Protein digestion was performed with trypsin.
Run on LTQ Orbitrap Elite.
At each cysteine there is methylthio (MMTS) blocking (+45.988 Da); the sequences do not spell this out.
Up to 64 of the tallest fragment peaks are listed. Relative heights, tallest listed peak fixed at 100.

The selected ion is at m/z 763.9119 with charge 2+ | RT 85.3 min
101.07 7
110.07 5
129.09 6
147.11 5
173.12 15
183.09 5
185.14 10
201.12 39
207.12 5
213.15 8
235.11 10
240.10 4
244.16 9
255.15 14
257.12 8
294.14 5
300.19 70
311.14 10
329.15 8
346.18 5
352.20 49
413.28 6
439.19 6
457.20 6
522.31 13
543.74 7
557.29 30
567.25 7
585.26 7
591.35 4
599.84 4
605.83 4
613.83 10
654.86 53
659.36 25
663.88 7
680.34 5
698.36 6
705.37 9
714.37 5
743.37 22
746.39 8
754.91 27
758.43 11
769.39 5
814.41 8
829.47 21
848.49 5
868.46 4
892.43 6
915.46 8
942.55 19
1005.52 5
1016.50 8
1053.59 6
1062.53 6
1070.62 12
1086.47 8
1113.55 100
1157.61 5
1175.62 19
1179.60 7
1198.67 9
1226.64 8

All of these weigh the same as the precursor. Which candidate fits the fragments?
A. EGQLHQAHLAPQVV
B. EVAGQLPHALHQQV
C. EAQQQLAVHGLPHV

It's C: EAQQQLAVHGLPHV.

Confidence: probable
Interpreted peaks: y3 352.20, y5 522.31, y6 659.36, y7 758.43, y8 829.47, y9 942.55, y10 1070.62, y11 1198.67, y11^2 599.84, b3 329.15, b4 457.20, b5 585.26, b7 769.39, b8 868.46, b9 1005.52, b10 1062.53, b11 1175.62, b13^2 705.37, y10-NH3 1053.59, b3-H2O 311.14, b4-H2O 439.19, b5-H2O 567.25, b6-H2O 680.34, b11-H2O 1157.61, parent-H2O^2 754.91, imm Q 101.07, imm H 110.07